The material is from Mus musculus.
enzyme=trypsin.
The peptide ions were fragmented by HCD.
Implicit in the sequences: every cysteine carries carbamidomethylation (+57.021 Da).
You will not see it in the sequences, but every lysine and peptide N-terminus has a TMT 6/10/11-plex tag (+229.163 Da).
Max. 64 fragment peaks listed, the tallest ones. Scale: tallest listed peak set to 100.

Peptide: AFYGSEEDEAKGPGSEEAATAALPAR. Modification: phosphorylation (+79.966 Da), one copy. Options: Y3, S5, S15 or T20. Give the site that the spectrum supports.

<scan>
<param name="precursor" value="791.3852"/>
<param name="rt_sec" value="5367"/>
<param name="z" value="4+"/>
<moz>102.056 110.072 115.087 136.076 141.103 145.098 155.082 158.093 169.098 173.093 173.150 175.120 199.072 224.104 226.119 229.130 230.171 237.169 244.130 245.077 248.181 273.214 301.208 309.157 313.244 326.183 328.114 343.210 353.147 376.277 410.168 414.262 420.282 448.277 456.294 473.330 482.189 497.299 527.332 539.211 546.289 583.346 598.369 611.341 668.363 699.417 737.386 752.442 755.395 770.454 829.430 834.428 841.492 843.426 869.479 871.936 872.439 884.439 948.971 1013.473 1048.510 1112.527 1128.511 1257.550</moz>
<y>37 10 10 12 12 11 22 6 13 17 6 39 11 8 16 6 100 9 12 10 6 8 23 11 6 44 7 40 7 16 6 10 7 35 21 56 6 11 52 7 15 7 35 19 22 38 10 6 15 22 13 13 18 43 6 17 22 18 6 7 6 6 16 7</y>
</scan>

The modification lies on S15, hence AFYGSEEDEAKGPGS[+79.9663]EEAATAALPAR. The fragment evidence, y7 at 699.417, y8 at 770.454 and y9 at 841.492, agrees with S15 but not with T20. Evidence: b11 2+ at 843.426, b12 2+ at 871.936 and b6 at 884.439. Fits S15. Does not fit S5. The assignment to S15 agrees with b3 at 611.341, b4 at 668.363 and b11 2+ at 843.426, while the assignment to Y3 does not.

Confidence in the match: 99%
Assigned peaks:
102.06,imm(E)
136.08,imm(Y)
141.10,int. PA-CO
145.10,int. AT-CO
155.08,int. GP
158.09,y1-NH3
169.10,int. PA
173.09,int. AT
175.12,y1
226.12,int. AAT-H2O
229.13,y2-NH3
230.17,cleaved tag
244.13,int. AAT
245.08,int. ED
273.21,a1
301.21,b1
326.18,y3-NH3
343.21,y3
420.28,a2
448.28,b2
456.29,y4
527.33,y5
583.35,a3
598.37,y6
611.34,b3
668.36,b4
699.42,y7
737.39,b5-H2O
752.44,y8-H2O
755.40,b5
770.45,y8
834.43,b11-H2O 2+
841.49,y9
843.43,b11 2+
871.94,b12 2+
872.44,b12 2+ 13C
884.44,b6
948.97,b14 2+
1013.47,b7
1112.53,b17-H3PO4 2+
1128.51,b8
1257.55,b9